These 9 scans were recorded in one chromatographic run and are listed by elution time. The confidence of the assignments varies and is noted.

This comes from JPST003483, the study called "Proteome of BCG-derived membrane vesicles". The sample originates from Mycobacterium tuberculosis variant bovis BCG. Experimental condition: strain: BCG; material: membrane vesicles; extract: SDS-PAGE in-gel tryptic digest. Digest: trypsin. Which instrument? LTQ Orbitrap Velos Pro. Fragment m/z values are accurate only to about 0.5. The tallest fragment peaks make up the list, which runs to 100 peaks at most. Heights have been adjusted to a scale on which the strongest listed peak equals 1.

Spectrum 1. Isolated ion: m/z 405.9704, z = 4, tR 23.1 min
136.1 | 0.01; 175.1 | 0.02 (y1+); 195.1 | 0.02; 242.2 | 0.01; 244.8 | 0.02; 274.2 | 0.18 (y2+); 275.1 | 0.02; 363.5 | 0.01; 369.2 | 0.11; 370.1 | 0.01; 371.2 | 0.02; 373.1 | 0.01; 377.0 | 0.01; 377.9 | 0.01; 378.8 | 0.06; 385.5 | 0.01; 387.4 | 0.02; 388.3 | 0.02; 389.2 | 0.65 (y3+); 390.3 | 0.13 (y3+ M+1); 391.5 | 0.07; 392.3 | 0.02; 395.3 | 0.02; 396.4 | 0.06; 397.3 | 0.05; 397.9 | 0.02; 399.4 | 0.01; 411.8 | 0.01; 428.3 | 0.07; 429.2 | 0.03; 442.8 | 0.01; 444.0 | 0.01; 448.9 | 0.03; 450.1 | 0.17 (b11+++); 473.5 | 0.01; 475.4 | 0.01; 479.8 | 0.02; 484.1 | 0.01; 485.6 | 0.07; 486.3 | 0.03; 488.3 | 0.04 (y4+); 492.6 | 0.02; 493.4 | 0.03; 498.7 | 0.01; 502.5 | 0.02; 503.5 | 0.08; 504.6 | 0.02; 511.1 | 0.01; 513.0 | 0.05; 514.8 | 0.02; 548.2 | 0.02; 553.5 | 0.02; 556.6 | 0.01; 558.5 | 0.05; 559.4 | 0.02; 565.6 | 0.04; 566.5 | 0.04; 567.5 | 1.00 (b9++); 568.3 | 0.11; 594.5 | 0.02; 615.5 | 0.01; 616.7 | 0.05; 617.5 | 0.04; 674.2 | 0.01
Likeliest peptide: [+57.0215]-LAKDEKVEYVDVR
Confidence in the match: 55%
Close rivals: LAKDE[+57.0215]KVEYVDVR, 5%

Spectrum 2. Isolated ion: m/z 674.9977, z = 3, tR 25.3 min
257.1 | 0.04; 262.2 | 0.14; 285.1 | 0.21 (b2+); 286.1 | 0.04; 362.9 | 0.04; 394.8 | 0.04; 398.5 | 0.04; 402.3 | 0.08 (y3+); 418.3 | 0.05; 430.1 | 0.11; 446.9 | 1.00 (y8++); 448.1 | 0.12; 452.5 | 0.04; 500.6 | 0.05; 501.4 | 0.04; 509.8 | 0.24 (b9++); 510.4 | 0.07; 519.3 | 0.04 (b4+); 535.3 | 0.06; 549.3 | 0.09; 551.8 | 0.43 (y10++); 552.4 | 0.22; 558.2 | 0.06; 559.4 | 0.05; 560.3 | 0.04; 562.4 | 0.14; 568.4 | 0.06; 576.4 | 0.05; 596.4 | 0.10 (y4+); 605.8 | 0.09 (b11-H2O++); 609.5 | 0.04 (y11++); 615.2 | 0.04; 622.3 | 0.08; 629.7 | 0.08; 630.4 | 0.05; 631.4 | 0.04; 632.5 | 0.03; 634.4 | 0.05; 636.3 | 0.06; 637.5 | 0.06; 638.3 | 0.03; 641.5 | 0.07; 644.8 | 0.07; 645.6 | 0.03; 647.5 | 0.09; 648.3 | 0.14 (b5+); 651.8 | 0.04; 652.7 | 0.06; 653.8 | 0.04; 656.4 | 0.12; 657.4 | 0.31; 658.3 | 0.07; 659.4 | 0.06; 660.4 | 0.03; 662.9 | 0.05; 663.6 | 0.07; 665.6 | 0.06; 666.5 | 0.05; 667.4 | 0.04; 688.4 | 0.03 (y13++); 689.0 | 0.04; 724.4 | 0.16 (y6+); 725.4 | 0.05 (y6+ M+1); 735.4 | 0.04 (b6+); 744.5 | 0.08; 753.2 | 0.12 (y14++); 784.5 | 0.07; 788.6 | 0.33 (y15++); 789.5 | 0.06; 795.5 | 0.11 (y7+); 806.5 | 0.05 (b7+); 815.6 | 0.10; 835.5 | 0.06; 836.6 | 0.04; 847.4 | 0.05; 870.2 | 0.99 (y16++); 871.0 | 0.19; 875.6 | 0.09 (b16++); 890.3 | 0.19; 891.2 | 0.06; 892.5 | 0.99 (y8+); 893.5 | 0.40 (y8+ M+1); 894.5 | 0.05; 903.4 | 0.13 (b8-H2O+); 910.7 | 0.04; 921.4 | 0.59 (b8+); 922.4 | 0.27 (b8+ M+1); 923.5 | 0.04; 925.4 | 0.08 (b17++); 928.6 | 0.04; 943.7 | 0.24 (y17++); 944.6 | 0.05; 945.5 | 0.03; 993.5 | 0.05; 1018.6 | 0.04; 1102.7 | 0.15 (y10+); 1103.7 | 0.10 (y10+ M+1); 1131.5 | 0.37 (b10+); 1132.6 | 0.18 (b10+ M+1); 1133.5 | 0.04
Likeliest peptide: HFYAESADPLPAGAH[+57.0215]QVR
Confidence in the match: 90%
Calculated monoisotopic mass: 2021.9708 Da
Protein match: Arylsulfatase AtsD (atsD, A0A2I7W4C5)
Protein positions: 670-687

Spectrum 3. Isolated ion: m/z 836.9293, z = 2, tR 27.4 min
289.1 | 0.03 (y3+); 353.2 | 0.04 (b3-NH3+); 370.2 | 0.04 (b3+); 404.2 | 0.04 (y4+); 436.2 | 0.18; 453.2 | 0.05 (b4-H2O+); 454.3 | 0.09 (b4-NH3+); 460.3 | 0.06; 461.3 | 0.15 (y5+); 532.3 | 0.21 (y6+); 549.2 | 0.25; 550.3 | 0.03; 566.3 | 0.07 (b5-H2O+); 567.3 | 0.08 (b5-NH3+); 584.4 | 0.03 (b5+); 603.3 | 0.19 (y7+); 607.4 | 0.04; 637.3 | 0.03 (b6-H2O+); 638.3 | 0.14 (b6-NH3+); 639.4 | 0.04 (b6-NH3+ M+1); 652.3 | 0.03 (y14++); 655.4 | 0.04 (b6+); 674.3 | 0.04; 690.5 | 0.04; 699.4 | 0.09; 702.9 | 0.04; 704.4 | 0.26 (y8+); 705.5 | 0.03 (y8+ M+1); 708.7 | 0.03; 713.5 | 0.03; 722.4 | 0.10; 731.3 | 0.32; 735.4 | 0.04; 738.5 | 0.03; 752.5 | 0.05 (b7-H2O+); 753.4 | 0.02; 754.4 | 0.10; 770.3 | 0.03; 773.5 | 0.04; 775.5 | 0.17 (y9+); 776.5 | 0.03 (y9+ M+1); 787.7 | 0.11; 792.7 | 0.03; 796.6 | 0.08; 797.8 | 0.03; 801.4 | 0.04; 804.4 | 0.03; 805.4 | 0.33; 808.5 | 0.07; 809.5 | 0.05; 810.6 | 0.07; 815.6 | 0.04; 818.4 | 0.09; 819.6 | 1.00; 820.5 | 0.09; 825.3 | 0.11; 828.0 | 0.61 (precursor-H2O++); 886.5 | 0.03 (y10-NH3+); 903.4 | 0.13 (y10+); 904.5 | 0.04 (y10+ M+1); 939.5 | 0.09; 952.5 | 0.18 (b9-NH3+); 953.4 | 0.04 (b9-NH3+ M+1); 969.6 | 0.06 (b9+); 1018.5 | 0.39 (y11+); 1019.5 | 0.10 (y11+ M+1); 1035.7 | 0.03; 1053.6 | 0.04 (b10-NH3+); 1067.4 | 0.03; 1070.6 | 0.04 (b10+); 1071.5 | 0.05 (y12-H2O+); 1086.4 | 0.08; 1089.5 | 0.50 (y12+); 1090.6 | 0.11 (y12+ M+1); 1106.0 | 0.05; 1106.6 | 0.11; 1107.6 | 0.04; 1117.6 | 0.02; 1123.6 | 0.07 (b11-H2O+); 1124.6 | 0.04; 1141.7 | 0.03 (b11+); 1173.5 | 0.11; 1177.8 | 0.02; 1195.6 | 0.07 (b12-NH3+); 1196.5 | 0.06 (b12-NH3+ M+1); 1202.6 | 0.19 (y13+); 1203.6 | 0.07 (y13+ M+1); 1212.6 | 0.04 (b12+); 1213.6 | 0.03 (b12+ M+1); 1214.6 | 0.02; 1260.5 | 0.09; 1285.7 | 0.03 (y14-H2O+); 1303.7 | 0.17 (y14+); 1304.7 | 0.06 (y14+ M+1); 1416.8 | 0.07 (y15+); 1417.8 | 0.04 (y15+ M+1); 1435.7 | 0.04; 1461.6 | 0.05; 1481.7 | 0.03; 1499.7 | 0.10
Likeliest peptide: [+57.0215]-QALTLADQATAAGDAAK
Confidence in the match: 55%

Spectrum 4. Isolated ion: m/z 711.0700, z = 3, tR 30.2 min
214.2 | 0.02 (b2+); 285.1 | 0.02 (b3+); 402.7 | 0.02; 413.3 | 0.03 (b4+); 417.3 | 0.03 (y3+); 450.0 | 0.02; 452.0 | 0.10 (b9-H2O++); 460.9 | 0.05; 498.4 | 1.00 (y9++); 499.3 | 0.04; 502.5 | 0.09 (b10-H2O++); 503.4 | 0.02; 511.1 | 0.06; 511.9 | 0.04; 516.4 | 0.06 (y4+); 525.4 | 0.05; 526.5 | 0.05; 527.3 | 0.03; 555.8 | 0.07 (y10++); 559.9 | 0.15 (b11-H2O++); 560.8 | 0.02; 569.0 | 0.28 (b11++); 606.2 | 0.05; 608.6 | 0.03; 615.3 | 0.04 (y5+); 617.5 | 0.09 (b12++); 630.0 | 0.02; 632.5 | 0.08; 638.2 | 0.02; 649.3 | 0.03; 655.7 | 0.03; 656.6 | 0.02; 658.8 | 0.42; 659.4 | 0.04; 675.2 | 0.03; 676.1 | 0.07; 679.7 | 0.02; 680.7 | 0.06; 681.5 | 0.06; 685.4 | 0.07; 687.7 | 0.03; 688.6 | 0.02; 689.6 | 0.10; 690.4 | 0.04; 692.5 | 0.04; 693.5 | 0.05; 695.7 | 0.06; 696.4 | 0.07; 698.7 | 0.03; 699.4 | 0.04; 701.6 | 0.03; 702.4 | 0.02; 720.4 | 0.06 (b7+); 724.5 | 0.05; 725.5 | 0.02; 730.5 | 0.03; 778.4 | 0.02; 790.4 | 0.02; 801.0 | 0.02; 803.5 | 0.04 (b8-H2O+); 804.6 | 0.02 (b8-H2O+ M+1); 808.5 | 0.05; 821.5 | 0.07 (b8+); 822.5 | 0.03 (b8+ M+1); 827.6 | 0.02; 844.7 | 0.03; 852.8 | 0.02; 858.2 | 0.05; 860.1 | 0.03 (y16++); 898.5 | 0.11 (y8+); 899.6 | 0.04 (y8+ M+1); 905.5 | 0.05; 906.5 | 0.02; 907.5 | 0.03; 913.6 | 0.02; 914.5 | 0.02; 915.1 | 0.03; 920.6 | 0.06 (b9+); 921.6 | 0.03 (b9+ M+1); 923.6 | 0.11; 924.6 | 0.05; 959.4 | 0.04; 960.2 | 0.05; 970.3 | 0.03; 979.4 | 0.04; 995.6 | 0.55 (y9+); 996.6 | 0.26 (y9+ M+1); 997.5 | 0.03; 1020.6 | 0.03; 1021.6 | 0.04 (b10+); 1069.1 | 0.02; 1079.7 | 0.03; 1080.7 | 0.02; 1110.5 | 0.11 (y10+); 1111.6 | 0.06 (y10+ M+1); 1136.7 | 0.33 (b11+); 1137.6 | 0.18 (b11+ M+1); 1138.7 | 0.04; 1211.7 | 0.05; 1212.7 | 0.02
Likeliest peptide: [+57.0215]-GVAKPPITVTDPPADVVIER
Confidence in the match: 35%

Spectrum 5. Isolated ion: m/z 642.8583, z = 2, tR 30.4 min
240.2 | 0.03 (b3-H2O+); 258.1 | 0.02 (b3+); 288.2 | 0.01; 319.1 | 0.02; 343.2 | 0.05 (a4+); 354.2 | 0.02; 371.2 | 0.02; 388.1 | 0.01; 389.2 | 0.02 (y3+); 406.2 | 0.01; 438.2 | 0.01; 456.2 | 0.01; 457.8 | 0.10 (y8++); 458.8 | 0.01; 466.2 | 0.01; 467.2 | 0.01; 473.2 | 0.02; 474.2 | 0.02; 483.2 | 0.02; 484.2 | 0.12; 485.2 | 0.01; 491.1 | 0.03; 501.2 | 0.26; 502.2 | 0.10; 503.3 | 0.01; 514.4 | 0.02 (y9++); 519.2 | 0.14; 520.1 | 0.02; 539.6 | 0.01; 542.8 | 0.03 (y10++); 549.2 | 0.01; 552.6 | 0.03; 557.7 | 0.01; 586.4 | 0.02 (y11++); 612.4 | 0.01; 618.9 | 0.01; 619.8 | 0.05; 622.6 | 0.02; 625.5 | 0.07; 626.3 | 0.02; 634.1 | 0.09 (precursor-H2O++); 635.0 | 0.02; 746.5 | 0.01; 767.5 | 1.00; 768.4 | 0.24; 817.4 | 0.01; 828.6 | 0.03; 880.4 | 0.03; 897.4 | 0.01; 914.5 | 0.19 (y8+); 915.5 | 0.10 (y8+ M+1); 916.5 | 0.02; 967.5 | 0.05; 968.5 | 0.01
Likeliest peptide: LSGLPAGHYTLR
Confidence in the match: 90%
Calculated monoisotopic mass: 1283.6986 Da

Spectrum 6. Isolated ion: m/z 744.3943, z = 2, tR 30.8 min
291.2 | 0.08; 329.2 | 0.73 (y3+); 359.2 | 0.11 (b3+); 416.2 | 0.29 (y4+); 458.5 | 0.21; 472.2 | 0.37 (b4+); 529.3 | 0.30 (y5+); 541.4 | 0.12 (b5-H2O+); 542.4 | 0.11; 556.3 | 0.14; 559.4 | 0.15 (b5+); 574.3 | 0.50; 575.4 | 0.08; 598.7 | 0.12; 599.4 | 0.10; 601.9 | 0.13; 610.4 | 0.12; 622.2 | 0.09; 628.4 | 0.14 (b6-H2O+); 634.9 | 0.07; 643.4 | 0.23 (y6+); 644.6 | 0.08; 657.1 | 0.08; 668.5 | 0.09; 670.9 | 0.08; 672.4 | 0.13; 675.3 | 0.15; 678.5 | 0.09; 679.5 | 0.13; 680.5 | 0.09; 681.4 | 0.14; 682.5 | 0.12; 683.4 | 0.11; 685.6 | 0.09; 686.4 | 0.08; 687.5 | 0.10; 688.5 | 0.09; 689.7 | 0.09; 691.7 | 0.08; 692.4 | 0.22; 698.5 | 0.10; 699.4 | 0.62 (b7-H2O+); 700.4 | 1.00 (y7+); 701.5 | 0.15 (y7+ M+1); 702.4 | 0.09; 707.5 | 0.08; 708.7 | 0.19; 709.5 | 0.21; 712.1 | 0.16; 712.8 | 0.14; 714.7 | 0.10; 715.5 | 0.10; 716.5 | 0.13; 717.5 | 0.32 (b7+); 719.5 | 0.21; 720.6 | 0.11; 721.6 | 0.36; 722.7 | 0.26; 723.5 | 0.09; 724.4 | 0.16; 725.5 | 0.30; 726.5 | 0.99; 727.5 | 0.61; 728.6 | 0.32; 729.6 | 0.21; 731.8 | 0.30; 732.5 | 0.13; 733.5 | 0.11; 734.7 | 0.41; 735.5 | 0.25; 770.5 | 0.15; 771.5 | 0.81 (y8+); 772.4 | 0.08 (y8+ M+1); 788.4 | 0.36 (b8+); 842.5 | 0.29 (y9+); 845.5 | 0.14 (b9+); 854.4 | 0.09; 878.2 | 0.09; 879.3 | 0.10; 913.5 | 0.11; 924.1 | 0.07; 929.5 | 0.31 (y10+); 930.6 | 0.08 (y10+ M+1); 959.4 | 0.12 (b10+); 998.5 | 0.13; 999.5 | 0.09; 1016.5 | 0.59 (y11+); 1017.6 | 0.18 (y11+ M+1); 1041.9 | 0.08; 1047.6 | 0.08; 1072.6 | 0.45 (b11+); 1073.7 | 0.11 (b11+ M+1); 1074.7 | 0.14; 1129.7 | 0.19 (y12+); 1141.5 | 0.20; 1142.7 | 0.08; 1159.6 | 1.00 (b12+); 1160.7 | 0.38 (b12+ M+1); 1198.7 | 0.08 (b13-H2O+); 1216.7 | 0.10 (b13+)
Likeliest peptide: [+57.0215]-TSLLSSAAGNLSGPR
Confidence in the match: 75%

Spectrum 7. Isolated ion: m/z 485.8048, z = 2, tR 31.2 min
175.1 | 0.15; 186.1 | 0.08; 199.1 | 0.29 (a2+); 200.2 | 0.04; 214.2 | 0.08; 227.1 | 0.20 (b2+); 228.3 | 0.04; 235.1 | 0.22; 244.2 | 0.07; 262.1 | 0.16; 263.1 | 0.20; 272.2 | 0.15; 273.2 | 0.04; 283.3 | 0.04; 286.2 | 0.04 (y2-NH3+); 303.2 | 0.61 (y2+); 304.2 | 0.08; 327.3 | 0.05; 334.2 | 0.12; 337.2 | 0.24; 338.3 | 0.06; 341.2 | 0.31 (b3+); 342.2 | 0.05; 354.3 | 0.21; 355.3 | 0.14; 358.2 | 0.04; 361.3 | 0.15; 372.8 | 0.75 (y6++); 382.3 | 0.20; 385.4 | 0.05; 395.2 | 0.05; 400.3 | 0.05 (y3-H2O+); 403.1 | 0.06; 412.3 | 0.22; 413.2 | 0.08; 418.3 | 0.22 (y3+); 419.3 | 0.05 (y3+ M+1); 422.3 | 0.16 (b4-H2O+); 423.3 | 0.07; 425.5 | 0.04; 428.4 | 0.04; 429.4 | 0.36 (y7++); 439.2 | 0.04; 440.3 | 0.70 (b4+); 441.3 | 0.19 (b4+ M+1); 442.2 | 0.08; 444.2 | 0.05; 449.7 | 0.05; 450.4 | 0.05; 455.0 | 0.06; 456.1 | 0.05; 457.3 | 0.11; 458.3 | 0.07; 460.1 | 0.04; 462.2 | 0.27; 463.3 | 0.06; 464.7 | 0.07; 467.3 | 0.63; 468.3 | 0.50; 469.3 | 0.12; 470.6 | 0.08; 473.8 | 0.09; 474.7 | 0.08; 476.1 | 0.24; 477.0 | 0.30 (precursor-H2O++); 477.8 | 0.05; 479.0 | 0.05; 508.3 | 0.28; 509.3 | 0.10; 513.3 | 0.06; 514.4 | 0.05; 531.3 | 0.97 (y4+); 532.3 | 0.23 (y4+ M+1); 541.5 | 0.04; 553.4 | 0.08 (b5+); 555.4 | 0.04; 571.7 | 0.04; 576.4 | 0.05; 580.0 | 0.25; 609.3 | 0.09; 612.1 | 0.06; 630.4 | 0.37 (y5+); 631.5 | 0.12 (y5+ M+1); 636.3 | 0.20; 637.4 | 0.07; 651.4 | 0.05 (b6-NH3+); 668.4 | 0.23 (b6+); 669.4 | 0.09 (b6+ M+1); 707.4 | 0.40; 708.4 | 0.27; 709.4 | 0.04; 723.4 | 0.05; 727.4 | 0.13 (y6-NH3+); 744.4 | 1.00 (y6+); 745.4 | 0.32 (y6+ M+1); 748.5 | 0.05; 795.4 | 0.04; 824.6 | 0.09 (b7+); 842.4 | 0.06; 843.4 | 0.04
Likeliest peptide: LLNVIDRK
Confidence in the match: 99%
Calculated monoisotopic mass: 969.5971 Da
Protein match: Protein translocase subunit SecA 1 (secA1, P9WGP5)
Protein positions: 771-778

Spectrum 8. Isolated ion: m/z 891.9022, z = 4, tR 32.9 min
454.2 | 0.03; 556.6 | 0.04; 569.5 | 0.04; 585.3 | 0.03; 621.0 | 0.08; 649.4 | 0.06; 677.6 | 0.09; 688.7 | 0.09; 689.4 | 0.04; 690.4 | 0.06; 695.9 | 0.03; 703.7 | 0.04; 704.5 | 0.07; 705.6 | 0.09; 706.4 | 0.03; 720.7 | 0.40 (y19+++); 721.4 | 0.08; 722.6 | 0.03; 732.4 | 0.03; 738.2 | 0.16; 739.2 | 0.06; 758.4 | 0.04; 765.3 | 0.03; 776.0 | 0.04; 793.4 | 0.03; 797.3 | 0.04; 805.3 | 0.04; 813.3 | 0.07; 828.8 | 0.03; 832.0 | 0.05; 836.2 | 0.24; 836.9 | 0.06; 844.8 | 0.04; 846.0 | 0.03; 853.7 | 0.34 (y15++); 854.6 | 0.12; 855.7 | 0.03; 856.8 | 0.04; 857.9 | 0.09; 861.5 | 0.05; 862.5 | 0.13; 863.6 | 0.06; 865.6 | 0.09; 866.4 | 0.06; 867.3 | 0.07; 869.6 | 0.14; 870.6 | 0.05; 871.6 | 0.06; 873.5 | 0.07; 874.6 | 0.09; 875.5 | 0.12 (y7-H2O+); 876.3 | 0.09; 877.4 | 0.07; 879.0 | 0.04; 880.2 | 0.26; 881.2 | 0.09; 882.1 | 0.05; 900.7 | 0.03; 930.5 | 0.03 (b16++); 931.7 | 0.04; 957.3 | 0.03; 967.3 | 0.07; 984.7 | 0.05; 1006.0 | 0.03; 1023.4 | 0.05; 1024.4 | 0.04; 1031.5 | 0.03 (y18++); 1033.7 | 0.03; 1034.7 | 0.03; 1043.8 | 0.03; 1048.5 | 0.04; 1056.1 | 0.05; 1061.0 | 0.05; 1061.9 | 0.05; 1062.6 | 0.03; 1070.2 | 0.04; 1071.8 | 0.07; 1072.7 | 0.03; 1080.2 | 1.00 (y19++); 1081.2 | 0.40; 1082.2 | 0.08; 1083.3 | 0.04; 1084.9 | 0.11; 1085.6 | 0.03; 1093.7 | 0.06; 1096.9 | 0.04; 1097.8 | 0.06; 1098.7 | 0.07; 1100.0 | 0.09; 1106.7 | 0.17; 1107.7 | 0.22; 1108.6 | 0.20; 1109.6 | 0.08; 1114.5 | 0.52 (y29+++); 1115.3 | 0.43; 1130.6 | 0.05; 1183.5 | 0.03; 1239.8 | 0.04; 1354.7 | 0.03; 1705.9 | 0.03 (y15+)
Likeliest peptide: SHC[+57.0215]IAEVEKDAIPENLPPLTADFAEDKDVC[+57.0215]K plus an iron(III) ion in place of three protons (+52.911 Da), site not determined
Confidence in the match: 90%
Protein match: Albumin (ALB, P02769)
Protein positions: 310-340

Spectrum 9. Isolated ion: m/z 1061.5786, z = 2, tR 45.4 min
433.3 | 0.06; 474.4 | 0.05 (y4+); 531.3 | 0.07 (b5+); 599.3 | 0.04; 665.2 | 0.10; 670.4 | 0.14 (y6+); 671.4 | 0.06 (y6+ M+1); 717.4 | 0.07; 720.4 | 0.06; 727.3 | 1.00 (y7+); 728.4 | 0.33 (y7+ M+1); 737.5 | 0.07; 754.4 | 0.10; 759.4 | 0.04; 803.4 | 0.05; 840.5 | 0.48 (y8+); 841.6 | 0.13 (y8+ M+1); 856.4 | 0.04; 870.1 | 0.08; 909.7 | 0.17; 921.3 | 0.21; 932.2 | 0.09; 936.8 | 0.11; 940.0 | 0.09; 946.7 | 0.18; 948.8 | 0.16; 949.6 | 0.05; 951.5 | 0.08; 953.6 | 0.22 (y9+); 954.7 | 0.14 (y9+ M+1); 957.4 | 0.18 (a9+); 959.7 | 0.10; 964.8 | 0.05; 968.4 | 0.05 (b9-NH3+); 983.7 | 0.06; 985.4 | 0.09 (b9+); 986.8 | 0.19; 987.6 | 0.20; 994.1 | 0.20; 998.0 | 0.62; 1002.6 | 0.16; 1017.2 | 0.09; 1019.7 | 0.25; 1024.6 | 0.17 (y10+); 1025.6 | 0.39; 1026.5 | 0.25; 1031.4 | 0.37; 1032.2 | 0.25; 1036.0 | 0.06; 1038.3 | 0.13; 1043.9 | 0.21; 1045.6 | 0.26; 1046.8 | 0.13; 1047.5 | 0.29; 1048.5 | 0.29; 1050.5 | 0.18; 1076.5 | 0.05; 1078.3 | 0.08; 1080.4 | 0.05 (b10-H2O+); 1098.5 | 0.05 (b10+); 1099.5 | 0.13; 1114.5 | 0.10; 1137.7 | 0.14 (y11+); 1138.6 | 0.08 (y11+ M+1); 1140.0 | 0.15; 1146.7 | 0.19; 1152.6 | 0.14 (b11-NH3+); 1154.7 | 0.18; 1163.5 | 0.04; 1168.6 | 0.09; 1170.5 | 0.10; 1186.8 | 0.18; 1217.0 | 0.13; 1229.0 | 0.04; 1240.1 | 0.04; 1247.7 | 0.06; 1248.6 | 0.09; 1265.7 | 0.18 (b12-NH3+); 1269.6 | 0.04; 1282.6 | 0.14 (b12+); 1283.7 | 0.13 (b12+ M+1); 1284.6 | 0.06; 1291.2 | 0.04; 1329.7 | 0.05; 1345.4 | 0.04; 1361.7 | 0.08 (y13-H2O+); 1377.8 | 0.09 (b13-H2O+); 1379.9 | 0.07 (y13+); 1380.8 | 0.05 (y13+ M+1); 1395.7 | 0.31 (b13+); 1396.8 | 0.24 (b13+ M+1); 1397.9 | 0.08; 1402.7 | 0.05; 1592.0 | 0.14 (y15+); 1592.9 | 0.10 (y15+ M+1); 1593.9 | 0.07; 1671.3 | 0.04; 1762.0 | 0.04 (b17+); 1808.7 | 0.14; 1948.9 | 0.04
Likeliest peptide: NLSTDPDELIALLGPVLADR
Confidence in the match: 99%
Calculated monoisotopic mass: 2121.1317 Da
Protein match: ESX-3 secretion system protein EccC3 (eccC3, P9WNA9)
Protein positions: 281-300